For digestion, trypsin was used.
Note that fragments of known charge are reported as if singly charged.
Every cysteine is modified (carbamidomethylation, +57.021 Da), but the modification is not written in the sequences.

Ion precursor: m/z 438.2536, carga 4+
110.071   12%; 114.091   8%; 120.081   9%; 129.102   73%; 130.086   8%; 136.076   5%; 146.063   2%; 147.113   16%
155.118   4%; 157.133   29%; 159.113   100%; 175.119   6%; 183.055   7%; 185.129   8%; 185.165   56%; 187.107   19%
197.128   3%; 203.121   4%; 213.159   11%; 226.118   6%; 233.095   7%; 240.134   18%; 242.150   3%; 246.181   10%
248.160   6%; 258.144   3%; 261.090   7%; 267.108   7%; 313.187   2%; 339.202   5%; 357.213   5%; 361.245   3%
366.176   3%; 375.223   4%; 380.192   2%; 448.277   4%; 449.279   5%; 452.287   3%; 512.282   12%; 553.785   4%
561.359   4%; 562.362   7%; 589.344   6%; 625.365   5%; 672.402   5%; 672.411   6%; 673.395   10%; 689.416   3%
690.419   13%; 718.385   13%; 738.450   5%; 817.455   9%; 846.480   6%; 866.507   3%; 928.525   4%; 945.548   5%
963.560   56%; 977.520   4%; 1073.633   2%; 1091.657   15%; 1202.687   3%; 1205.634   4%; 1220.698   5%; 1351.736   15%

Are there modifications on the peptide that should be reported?
No modifications to list.

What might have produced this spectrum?
  LVSVMEKPQLLHEVK	almost certain, 99%

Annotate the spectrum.
110.071 imm. H
129.102 y1-H2O
130.086 y1-NH3
147.113 y1
185.165 a2
213.159 b2
246.181 y2
313.187 y5(2+)
339.202 int. PQL
357.213 y3-H2O
366.176 int. HEV
375.223 y3
380.192 int. LHE
452.287 int. PQLL
512.282 y4
589.344 int. PQLLH
625.365 y5
718.385 int. PQLLHE
738.450 y6
866.507 y7
945.548 y8-H2O
963.560 y8
1091.657 y9
1202.687 y10-H2O
1220.698 y10
1351.736 y11